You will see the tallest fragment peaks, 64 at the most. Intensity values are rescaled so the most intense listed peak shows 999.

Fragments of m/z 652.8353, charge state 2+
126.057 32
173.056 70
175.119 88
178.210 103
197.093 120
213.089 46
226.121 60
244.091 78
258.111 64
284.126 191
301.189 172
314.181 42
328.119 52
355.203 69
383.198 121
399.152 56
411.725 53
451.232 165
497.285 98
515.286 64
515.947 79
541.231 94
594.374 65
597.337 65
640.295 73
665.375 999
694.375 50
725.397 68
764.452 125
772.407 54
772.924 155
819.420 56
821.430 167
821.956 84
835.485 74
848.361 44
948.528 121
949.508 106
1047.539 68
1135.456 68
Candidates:
* AADPDAVPAPPQR (prob. 99%)
Modified residues: none
Molecular formula: C56H89N17O19
Precursor mass error: +3.1 ppm
Matched intensity: 51%
Bonds covered: 6 of 12
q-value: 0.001
Fragment assignments:
126.057 32 unknown
173.056 70 unknown
175.119 88 y1+
178.210 103 unknown
197.093 120 unknown
213.089 46 internal DP
226.121 60 internal PQ
244.091 78 unknown
258.111 64 b3+
284.126 191 internal ADP
301.189 172 unknown
314.181 42 unknown
328.119 52 unknown
355.203 69 unknown
383.198 121 y3-NH3+
399.152 56 internal ADPD
411.725 53 unknown
451.232 165 unknown
497.285 98 y4+
515.286 64 y10-H2O++
515.947 79 unknown
541.231 94 b6+
594.374 65 unknown
597.337 65 unknown
640.295 73 b7+
665.375 999 y6+
694.375 50 unknown
725.397 68 unknown
764.452 125 y7+
772.407 54 unknown
772.924 155 unknown
819.420 56 unknown
821.430 167 unknown
821.956 84 unknown
835.485 74 y8+
848.361 44 unknown
948.528 121 unknown
949.508 106 unknown
1047.539 68 y10+
1135.456 68 unknown

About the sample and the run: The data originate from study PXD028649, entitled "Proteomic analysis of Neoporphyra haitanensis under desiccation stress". The analysed material came from Pyropia haitanensis. Conditions of this sample: material: thalli; treatment: hydrated (control). Digestion was done with trypsin. Instrument = Orbitrap Fusion Lumos; fragmentation = HCD.